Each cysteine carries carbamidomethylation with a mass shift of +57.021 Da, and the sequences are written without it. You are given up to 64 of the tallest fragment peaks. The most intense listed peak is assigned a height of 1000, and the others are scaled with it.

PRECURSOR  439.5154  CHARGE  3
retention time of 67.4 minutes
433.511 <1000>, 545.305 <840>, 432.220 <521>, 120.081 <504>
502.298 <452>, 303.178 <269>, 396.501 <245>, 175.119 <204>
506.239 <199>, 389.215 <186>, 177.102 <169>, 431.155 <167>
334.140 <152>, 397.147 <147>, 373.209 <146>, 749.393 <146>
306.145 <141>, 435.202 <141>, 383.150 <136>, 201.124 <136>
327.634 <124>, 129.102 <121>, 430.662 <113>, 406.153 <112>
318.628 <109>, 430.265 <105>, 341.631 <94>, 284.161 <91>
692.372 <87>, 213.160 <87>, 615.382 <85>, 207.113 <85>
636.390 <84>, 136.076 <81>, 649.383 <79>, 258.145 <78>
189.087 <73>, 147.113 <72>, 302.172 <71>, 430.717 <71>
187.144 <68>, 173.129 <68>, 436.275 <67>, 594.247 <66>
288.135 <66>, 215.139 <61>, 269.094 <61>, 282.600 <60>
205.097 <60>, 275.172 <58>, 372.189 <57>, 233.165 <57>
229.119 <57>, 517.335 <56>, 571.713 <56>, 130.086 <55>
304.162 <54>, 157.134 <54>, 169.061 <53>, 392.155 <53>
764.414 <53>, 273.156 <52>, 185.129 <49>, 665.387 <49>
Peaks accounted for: 175.119 (y1), 304.162 (y2), 435.202 (y3), 506.239 (y4), 594.247 (y10^2), 396.501 (y10^3), 169.061 (b2-18), 433.511 (precursor-18^3)
Proposed peptide: EGMNIVEAMER with a calcium ion in place of two protons (+37.947 Da) (unlocalised)
Confidence: about even, 60%
Neutral mass: 1315.524 Da

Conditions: Species sampled: Cricetulus griseus. Sample conditions: strain: CHO-K1GS (non-antibody producing); material: cell pellet; medium: CD FortiCHO with 4 mM L-glutamine; treatment: cycloheximide before harvest; dose: 100 µg/ml for 5 min; time: 96 h (exponential phase). The protease used was trypsin. Instrument: Orbitrap Eclipse (fragmentation by HCD).